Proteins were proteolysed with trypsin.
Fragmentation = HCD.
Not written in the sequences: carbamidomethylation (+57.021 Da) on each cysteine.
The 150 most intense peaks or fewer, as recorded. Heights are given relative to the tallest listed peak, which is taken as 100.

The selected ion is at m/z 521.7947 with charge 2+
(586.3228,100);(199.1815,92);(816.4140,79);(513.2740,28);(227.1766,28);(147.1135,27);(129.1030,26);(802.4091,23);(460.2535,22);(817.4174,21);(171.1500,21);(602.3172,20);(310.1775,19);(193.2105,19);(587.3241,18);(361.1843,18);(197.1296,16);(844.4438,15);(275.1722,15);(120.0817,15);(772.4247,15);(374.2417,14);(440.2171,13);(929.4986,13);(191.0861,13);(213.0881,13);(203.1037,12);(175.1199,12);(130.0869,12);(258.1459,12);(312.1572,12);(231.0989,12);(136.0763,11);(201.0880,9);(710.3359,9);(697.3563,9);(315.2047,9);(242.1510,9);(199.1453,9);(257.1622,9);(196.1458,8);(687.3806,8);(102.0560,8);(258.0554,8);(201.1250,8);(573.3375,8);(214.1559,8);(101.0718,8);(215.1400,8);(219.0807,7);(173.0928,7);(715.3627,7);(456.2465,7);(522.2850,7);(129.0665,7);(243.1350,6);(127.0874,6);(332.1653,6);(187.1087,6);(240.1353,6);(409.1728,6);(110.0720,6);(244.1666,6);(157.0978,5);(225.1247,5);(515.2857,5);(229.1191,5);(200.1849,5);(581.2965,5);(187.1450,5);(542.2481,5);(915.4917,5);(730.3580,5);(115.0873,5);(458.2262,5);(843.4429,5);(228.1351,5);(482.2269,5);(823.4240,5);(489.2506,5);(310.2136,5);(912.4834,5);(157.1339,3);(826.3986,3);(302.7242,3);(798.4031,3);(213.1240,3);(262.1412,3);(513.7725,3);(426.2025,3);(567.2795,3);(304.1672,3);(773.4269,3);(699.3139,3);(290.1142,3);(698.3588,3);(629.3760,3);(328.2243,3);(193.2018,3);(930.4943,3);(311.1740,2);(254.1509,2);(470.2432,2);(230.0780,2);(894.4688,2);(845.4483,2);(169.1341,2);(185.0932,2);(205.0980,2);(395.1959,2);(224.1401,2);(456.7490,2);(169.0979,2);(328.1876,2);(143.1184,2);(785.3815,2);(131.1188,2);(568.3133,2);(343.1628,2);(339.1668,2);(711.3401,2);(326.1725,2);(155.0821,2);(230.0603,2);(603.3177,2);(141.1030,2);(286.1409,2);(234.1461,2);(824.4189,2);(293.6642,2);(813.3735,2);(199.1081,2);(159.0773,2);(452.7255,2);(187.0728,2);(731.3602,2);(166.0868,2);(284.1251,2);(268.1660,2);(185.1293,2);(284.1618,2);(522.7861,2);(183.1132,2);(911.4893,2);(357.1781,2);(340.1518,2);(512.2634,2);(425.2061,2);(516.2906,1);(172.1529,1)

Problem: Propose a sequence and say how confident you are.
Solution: LLTEPDVQK
Confidence: secure

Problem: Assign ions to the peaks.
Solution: y1 147.1135, y2 275.1722, y3 374.2417, y5 586.3228, y5++ 293.6642, y6 715.3627, y7 816.4140, y8 929.4986, b2 227.1766, b3 328.2243, y1-H2O 129.1030, y1-NH3 130.0869, y2-H2O 257.1622, y2-NH3 258.1459, y5-H2O 568.3133, y6-H2O 697.3563, y7-H2O 798.4031, y8-H2O 911.4893, y8-H2O++ 456.2465, b3-H2O 310.2136, a2 199.1815, internal-PD-CO 185.0932, internal-LT-CO 187.1450, internal-LT-H2O 197.1296, internal-TE-CO 203.1037, internal-PD 213.0881, internal-LT 215.1400, internal-VQ 228.1351, internal-TE 231.0989, internal-PDV 312.1572, internal-DVQ 343.1628, internal-PDVQ 440.2171, immonium Q 101.0718, immonium E 102.0560, a2 isotope 200.1849, y8-H2O++ isotope 456.7490, y5 isotope 587.3241, y6-H2O isotope 698.3588, y7 isotope 817.4174, y8 isotope 930.4943
Probably mixed in: M(+15.99)ALEVGDYK [z=2] - b2 219.0807, y2 310.1775, b3 332.1653, y3 425.2061, y4 482.2269, y5 581.2965, y6 710.3359, y7 823.4240